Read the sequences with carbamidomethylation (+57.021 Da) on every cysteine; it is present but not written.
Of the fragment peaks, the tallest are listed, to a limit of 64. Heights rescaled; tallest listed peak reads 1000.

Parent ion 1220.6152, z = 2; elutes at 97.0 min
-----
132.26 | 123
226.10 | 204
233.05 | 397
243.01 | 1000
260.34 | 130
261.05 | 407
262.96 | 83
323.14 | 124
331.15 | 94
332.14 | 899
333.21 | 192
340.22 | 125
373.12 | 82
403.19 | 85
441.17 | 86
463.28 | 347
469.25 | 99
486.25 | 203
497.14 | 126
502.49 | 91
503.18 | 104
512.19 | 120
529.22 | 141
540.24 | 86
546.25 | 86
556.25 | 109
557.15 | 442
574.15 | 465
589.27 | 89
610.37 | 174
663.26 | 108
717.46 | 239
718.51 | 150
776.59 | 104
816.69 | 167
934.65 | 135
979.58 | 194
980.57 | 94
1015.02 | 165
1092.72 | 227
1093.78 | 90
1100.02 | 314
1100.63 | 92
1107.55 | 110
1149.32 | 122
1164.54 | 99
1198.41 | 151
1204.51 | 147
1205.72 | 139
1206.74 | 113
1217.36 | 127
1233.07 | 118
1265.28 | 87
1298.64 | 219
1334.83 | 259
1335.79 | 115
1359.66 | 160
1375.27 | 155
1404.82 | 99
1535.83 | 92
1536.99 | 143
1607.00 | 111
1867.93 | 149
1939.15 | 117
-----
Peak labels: 260.34 -> y2 | 331.15 -> y3 | 589.27 -> y5 | 717.46 -> y6 | 816.69 -> y7 | 979.58 -> y8 | 1092.72 -> y9 | 1404.82 -> y12 | 1535.83 -> y13 | 1607.00 -> y14 | 1100.02 -> y19^2 | 243.01 -> b2 | 340.22 -> b3 | 503.18 -> b4 | 574.15 -> b5 | 1107.55 -> b10 | 226.10 -> b2-NH3 | 323.14 -> b3-NH3 | 486.25 -> b4-NH3 | 556.25 -> b5-H2O | 557.15 -> b5-NH3 | 546.25 -> a5 | 980.57 -> y8 13C | 1093.78 -> y9 13C
Candidate sequences: {"NQPYAPYAMAQLIYVQEEAIK": "99%"}
Mods: none
Formula: C112H170N26O33S
Mass error: +0.6 ppm
Bonds covered: 15 of 20
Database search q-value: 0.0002
Neutral mass: 2439.216 Da
Order taken from the database: N1-Q2, P6-Y7, Q11-L12, I20-K21

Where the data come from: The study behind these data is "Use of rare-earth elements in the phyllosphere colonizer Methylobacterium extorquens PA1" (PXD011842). The origin of the sample is Methylorubrum extorquens PA1. Experimental condition: strain: PA1; material: bacterial cells. Digest: trypsin. Instrument: Orbitrap Fusion; fragmentation: HCD. Fragment masses are of low resolution, good to about 0.5 m/z.